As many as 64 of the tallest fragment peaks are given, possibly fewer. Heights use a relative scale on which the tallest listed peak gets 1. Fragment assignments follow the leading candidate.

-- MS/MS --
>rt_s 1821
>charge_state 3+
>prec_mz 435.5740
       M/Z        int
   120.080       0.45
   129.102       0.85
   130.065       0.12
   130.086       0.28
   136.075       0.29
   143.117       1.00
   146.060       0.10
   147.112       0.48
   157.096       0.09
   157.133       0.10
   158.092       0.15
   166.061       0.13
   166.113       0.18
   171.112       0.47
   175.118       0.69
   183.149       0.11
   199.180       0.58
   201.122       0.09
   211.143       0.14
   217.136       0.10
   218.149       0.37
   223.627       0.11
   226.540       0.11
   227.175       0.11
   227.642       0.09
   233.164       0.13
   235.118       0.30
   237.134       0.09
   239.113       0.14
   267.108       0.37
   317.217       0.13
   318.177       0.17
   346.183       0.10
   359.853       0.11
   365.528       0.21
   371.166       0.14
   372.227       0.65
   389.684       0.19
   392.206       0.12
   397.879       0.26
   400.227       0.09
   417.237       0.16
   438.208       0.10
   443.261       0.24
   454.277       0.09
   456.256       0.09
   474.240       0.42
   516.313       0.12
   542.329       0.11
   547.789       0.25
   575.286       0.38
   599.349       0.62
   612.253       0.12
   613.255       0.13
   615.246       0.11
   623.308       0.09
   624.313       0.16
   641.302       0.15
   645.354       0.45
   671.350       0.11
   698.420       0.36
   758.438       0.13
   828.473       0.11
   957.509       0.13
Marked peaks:
147.112: y1 +K
218.149: y2 +A
317.217: y3 +V
454.277: y4 +H
227.642: y4²⁺
828.473: y7 +FLN
957.509: y8 +E
547.789: y9²⁺ +H
365.528: y9³⁺
397.879: y10³⁺ +P
211.143: b2 +LP
624.313: b5 +HEF
129.102: y1-H2O
130.086: y1-NH3
201.122: y2-NH3
183.149: a2
120.080: F immonium
Candidate peptides: {"LPHEFLNHVAK": "very high"}
Theoretical neutral mass: 1303.7037 Da
Mass error: -2.7 ppm
Cleavages seen: 9 of 10
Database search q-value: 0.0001
Protein match: GMP synthase [glutamine-hydrolyzing] (guaA, H9UA61)
Taxon: Fervidobacterium pennivorans
Order not shown by the fragments: L6-N7

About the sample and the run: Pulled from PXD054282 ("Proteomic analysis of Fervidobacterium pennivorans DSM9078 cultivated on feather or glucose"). This one is from Fervidobacterium pennivorans DSM 9078. Conditions of this sample: strain: DSM 9078; genome: CP003260. Protein cleavage by trypsin. The experiment used Orbitrap Exploris 480 as its mass spectrometer.